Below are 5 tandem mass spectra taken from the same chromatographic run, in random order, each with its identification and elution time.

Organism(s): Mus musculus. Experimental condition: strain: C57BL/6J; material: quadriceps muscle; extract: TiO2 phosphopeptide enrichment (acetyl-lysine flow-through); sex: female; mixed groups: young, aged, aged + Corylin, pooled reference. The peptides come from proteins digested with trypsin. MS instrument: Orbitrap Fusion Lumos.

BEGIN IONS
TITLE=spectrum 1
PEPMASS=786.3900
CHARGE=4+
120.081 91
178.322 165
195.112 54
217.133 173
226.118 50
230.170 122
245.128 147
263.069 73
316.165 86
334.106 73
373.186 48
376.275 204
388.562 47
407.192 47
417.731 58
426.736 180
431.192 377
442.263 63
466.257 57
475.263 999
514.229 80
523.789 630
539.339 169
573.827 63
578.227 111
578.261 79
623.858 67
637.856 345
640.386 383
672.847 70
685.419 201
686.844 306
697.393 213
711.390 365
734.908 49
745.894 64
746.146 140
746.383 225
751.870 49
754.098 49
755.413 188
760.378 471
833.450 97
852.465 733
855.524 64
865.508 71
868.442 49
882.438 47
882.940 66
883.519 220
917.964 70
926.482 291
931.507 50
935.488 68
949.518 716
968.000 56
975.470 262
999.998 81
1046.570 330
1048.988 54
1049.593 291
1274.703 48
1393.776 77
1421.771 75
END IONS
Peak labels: 376.275 y1 +K(tmt), 539.339 y2 +Y, 640.386 y3 +T, 755.413 y4 +D, 852.465 y5 +P, 426.736 y5 2+, 949.518 y6 +P, 475.263 y6 2+, 1046.570 y7 +P, 523.789 y7 2+, 685.419 b4, 883.519 b6 +PT, 442.263 b6 2+, 686.844 b10 2+, 760.378 b11 2+ +F, 882.438 b13 2+ +PF, 917.964 b14 2+ +A, 975.470 b15 2+ +D, 1048.988 b16 2+ +M(ox), 417.731 y5-H2O 2+, 931.507 y6-H2O, 466.257 y6-H2O 2+, 865.508 b6-H2O, 1049.593 b8-H3PO4, 573.827 b9-H3PO4 2+, 1274.703 b10-H3PO4, 637.856 b10-H3PO4 2+, 1421.771 b11-H3PO4, 711.390 b11-H3PO4 2+, 751.870 b11-NH3 2+, 833.450 b13-H3PO4 2+, 926.482 b15-H3PO4 2+, 999.998 b16-H3PO4 2+, 855.524 a6, 195.112 int PP, 217.133 int FP-CO, 226.118 int PQ, 245.128 int FP, 263.069 int DM(ox), 316.165 int PFA, 334.106 int ADM(ox), 373.186 int PQF, 407.192 int PPPD, 431.192 int PFAD, 578.227 int PFADM(ox), 120.081 immonium F, 230.170 tag ion, 882.940 b13 2+ 13C
Best candidate: (tmt)-VRAEPTPS(ph)PQFPFADM(ox)PPPDTYK(tmt) (confident)
Eluted at 62.0 min

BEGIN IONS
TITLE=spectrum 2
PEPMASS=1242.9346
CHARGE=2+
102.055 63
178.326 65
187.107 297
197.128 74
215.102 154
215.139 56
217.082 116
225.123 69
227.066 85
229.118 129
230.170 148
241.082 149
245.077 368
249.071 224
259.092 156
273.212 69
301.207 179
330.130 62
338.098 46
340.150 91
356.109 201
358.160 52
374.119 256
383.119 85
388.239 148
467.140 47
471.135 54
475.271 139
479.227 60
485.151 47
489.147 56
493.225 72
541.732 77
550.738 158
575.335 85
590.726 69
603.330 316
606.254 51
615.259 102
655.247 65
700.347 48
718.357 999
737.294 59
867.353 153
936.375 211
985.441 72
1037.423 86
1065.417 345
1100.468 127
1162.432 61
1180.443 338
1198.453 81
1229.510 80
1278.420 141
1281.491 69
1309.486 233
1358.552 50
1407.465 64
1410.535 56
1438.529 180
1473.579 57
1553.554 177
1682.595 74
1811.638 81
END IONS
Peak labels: 249.071 y2 +DD, 301.207 b1 +(tmt)-A, 388.239 b2 +S, 475.271 b3 +S, 603.330 b4 +Q, 718.357 b5 +D, 867.353 b6 +C(mmts), 1278.420 b9 +S(ph)ED, 1407.465 b10 +E, 330.130 y3-H2O, 700.347 b5-H2O, 936.375 b7-H3PO4, 1065.417 b8-H3PO4, 1180.443 b9-H3PO4, 1309.486 b10-H3PO4, 1438.529 b11-H3PO4, 1553.554 b12-H3PO4, 1682.595 b13-H3PO4, 1811.638 b14-H3PO4, 273.212 a1, 575.335 a4, 187.107 int DV-CO, 215.102 int DV, 217.082 int ED-CO, 227.066 int ED-H2O, 229.118 int ID, 241.082 int EE-H2O, 245.077 int ED, 259.092 int EE, 340.150 int EID-H2O, 356.109 int EDE-H2O, 358.160 int EID, 374.119 int EDE, 489.147 int DEED, 102.055 immonium E, 230.170 tag ion
Best candidate: (tmt)-ASSQDC(mmts)S(ph)EDEEDEEIDVDD (confident)
Eluted at 45.1 min

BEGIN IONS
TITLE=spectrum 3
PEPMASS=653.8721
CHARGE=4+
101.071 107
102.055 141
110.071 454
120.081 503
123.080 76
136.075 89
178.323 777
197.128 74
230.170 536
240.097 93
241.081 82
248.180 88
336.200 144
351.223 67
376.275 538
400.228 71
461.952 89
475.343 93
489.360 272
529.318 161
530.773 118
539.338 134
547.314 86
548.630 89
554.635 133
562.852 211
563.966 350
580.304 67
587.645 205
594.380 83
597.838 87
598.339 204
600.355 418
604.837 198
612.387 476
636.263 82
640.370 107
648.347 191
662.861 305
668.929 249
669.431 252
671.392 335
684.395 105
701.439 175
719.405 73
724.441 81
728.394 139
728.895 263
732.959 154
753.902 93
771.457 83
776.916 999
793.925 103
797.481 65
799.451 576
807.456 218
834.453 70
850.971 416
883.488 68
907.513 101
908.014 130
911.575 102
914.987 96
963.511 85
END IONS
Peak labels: 376.275 y1 +K(tmt), 489.360 y2 +I, 701.439 y4 +PD, 351.223 y4 2+, 911.575 y6 +PL, 562.852 y8 2+ +GR, 612.387 y9 2+ +V, 668.929 y10 2+ +I, 732.959 y11 2+ +Q, 807.456 y12 2+ +C(mmts), 850.971 y13 2+ +S, 907.513 y14 2+ +L, 529.318 b3 +(tmt)-LGE, 600.355 b4 +A, 671.392 b5 +A, 799.451 b6 +Q, 724.441 y11-NH3 2+, 771.457 a6, 101.071 immonium Q, 102.055 immonium E, 230.170 tag ion, 669.431 y10 2+ 13C, 908.014 y14 2+ 13C
Best candidate: (tmt)-LGEAAQLSC(mmts)QIVGRPLPDIK(tmt) (confident)
Eluted at 76.7 min

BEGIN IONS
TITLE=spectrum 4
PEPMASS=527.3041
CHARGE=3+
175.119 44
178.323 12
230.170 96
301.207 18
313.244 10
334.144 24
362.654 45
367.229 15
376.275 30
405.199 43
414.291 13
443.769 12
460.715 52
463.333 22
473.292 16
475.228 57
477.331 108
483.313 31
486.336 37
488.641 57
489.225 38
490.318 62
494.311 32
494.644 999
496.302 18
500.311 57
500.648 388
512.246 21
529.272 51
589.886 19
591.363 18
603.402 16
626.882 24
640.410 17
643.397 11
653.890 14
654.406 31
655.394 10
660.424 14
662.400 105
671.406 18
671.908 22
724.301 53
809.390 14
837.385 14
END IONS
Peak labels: 175.119 y1 +R, 529.272 y4 +PQE, 443.769 y5 2+ +K(tmt), 500.311 y6 2+ +L, 301.207 b1 +(tmt)-A, 414.291 b2 +L, 512.246 y4-NH3, 591.363 y8-H3PO4 2+, 483.313 b3-H3PO4, 477.331 b5-H3PO4 2+, 589.886 b7-H3PO4 2+, 654.406 b8-H3PO4 2+, 494.644 precursor-H3PO4 3+, 230.170 tag ion
Best candidate: (tmt)-ALS(ph)LK(tmt)PQER (confident)
Eluted at 40.1 min

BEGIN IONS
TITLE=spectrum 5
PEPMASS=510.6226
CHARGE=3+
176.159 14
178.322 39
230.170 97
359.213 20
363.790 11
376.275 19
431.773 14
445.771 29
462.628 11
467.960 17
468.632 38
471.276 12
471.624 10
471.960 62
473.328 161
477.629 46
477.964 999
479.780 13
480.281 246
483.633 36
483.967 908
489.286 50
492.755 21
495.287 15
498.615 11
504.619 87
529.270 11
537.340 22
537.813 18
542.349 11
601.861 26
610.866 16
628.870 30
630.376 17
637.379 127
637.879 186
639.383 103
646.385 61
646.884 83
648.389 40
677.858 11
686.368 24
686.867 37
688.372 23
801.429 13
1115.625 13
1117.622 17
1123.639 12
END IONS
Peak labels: 376.275 y1 +K(tmt), 473.328 y2 +P, 359.213 b1 +(tmt)-E, 445.771 b4 2+ +SSK(tmt), 529.270 b5 2+ +S(ph), 542.349 y3-H3PO4, 537.340 y6-H3PO4 2+, 480.281 b5-H3PO4 2+, 477.964 precursor-H3PO4 3+, 504.619 precursor-H2O 3+, 230.170 tag ion
Best candidate: (tmt)-ESSK(tmt)S(ph)PK(tmt) (probable); else (tmt)-ES(ph)SK(tmt)SPK(tmt) (unlikely)
Localization is not certain.
Eluted at 18.3 min